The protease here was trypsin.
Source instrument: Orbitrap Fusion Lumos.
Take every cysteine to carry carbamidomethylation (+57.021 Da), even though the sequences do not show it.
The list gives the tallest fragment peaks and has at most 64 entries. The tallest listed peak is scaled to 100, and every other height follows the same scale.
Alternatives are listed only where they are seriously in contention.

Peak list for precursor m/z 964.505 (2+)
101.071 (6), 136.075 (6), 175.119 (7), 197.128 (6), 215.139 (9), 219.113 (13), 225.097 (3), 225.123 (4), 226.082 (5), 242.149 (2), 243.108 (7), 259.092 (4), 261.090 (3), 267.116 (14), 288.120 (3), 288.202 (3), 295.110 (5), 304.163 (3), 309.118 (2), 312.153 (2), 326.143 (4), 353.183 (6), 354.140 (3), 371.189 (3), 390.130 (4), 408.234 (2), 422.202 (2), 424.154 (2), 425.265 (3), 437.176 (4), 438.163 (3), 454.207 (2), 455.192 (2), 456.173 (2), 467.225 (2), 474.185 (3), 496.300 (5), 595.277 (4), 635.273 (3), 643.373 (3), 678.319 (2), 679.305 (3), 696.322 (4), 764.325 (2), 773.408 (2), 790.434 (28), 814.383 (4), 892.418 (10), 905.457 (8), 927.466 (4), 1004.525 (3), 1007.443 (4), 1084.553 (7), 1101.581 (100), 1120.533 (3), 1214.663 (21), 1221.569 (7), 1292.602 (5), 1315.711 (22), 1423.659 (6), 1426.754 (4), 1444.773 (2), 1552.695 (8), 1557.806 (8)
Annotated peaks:
  175.12 y1
  288.20 y2
  425.27 y3
  496.30 y4
  643.37 y5
  790.43 y6
  905.46 y7
  1004.53 y8
  1101.58 y9
  1214.66 y10
  1315.71 y11
  1557.81 y13
  371.19 b3
  408.23 y3-NH3
  773.41 y6-NH3
  1084.55 y9-NH3
  1426.75 y12-NH3
  225.12 b2-H2O
  353.18 b3-H2O
  467.23 b4-H2O
  595.28 b5-H2O
  696.32 b6-H2O
  215.14 a2
  197.13 int. PV
  219.11 int. FA
  242.15 int. IQ
  243.11 int. QN
  312.15 int. PVD
  101.07 imm(Q)
What it could be:
1) EIQNQTLPVDFFAHLR - confident, 99%
Explained intensity: 67%; Backbone bonds with an ion: 12 of 15; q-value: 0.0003; Stretches of unproven order: E1-Q3, N4-Q5